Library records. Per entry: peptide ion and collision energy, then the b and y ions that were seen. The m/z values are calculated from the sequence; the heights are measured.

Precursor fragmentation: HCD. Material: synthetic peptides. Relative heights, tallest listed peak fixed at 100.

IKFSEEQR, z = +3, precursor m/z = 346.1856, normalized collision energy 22
m/z=175.119 | ab=5 | assignment=y1
m/z=242.186 | ab=3 | assignment=b2
m/z=303.178 | ab=30 | assignment=y2
m/z=367.690 | ab=2 | assignment=b6²⁺
m/z=389.255 | ab=1 | assignment=b3
m/z=398.185 | ab=8 | assignment=y6²⁺
m/z=432.220 | ab=28 | assignment=y3
m/z=462.233 | ab=100 | assignment=y7²⁺
m/z=476.287 | ab=1 | assignment=b4
m/z=561.263 | ab=7 | assignment=y4
m/z=605.329 | ab=3 | assignment=b5
m/z=648.295 | ab=15 | assignment=y5
m/z=795.363 | ab=11 | assignment=y6

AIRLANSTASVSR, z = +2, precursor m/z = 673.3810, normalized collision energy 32
m/z=175.119 | ab=100 | assignment=y1
m/z=185.128 | ab=36 | assignment=b2
m/z=262.151 | ab=14 | assignment=y2
m/z=341.230 | ab=52 | assignment=b3
m/z=448.251 | ab=12 | assignment=y4
m/z=449.759 | ab=5 | assignment=b9²⁺
m/z=454.314 | ab=7 | assignment=b4
m/z=519.289 | ab=14 | assignment=y5
m/z=525.351 | ab=7 | assignment=b5
m/z=581.320 | ab=20 | assignment=y11²⁺
m/z=586.325 | ab=5 | assignment=b12²⁺
m/z=620.336 | ab=14 | assignment=y6
m/z=637.862 | ab=9 | assignment=y12²⁺
m/z=639.394 | ab=14 | assignment=b6
m/z=707.368 | ab=29 | assignment=y7
m/z=726.426 | ab=11 | assignment=b7
m/z=821.411 | ab=59 | assignment=y8
m/z=827.473 | ab=11 | assignment=b8
m/z=892.448 | ab=88 | assignment=y9
m/z=898.510 | ab=25 | assignment=b9
m/z=985.543 | ab=36 | assignment=b10
m/z=1005.532 | ab=98 | assignment=y10
m/z=1084.611 | ab=34 | assignment=b11
m/z=1171.643 | ab=41 | assignment=b12

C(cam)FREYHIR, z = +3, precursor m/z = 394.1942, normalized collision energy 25
m/z=175.119 | ab=62 | assignment=y1
m/z=213.135 | ab=54 | assignment=y3²⁺
m/z=288.203 | ab=100 | assignment=y2
m/z=294.666 | ab=81 | assignment=y4²⁺
m/z=297.129 | ab=10 | assignment=b4²⁺
m/z=359.188 | ab=12 | assignment=y5²⁺
m/z=425.262 | ab=87 | assignment=y3
m/z=437.238 | ab=52 | assignment=y6²⁺
m/z=447.190 | ab=17 | assignment=b6²⁺
m/z=464.207 | ab=8 | assignment=b3
m/z=510.772 | ab=81 | assignment=y7²⁺
m/z=588.325 | ab=13 | assignment=y4
m/z=593.250 | ab=50 | assignment=b4
m/z=717.368 | ab=8 | assignment=y5
m/z=756.313 | ab=35 | assignment=b5
m/z=893.372 | ab=6 | assignment=b6